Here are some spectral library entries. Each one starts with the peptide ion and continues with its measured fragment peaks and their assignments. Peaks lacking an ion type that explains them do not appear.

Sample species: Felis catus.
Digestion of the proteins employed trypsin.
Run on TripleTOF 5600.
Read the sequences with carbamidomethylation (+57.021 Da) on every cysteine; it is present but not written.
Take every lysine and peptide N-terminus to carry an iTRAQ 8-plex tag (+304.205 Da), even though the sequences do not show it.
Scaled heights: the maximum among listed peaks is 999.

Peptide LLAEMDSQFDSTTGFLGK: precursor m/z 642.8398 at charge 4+
104.052 65 imm. M
375.201 45 internal GFLG
390.298 110 a1
418.292 999 b1
451.315 297 y1
503.394 60 a2
508.344 586 y2
531.376 393 b2
602.416 288 b3
621.416 115 y3
703.466 49 a4
731.450 432 b4
825.507 56 y5
862.495 56 b5
977.524 47 b6
1064.572 71 b7
1192.633 56 b8
1339.689 46 b9
Posterior probability: 99%

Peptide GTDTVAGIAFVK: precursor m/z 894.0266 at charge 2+
305.211 309 tag ion
362.234 164 b1
435.283 96 a2
451.312 955 y1
463.283 183 b2
550.387 101 y2
578.311 999 b3
651.365 88 a4
679.362 168 b4
697.454 111 y3
849.463 120 b6
906.476 282 b7
1019.553 88 b8
1090.605 176 b9
1237.690 103 b10
1336.746 111 b11
Posterior probability: 99%